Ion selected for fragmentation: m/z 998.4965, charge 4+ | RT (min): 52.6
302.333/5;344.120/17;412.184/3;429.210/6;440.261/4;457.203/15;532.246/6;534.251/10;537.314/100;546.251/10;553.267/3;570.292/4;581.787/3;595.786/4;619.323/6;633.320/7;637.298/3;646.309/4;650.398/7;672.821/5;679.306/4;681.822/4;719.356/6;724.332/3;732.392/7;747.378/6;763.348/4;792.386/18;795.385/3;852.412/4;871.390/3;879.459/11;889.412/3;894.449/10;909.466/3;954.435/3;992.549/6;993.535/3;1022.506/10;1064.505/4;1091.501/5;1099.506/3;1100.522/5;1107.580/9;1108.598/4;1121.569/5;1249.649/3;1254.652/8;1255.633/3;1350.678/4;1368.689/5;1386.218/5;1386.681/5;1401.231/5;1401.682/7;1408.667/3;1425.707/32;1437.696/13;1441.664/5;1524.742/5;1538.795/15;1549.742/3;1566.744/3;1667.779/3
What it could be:
1. MLDEHITNHVTALNNLIEQHTSETQVQFQAMLER | 90%
Mods: none | Monoisotopic mass: 3989.9364 Da | Precursor error: +5.1 ppm | Cleavages seen: 16 of 33 | Protein: SALP-1/ Assemblin/beta giardin family protein (QR46_1406, A0A132NY22) | Location: 73-106 | Taxon: Giardia duodenalis | Measured neutral mass: 3989.957 Da | Order not fixed by the main ion series: M1-N8, L13-N14, L16-H20, S22-E23, A30-R34
Peak identities:
302.333/5 <n/a>;344.120/17 <n/a>;412.184/3 <n/a>;429.210/6 <n/a>;440.261/4 <n/a>;457.203/15 <n/a>;532.246/6 <n/a>;534.251/10 <n/a>;537.314/100 <n/a>;546.251/10 <b9 2+>;553.267/3 <n/a>;570.292/4 <n/a>;581.787/3 <n/a>;595.786/4 <b10 2+>;619.323/6 <y5>;633.320/7 <n/a>;637.298/3 <b11-H2O 2+>;646.309/4 <b11 2+>;650.398/7 <n/a>;672.821/5 <b12-H2O 2+>;679.306/4 <n/a>;681.822/4 <b12 2+>;719.356/6 <n/a>;724.332/3 <n/a>;732.392/7 <n/a>;747.378/6 <y6>;763.348/4 <n/a>;792.386/18 <n/a>;795.385/3 <b14 2+>;852.412/4 <b15 2+>;871.390/3 <n/a>;879.459/11 <n/a>;889.412/3 <n/a>;894.449/10 <y7>;909.466/3 <n/a>;954.435/3 <b8>;992.549/6 <n/a>;993.535/3 <n/a>;1022.506/10 <y8>;1064.505/4 <n/a>;1091.501/5 <b9>;1099.506/3 <n/a>;1100.522/5 <n/a>;1107.580/9 <n/a>;1108.598/4 <n/a>;1121.569/5 <y9>;1249.649/3 <y10>;1254.652/8 <n/a>;1255.633/3 <n/a>;1350.678/4 <y11>;1368.689/5 <n/a>;1386.218/5 <n/a>;1386.681/5 <n/a>;1401.231/5 <n/a>;1401.682/7 <n/a>;1408.667/3 <n/a>;1425.707/32 <n/a>;1437.696/13 <n/a>;1441.664/5 <n/a>;1524.742/5 <n/a>;1538.795/15 <n/a>;1549.742/3 <y13-NH3>;1566.744/3 <y13>;1667.779/3 <y14>

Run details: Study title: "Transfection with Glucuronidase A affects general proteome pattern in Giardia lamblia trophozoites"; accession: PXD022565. Biological source: Giardia duodenalis assemblage B. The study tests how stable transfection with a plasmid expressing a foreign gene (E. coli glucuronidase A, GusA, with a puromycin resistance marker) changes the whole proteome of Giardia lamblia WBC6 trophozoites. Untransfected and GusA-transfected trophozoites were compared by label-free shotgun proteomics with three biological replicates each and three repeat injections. Sample details: strain: WBC6; material: trophozoites; genotype: wild type (untransfected); medium: modified TYI-S-33. The digestion used trypsin. Data were collected with HCD fragmentation on Q Exactive HF.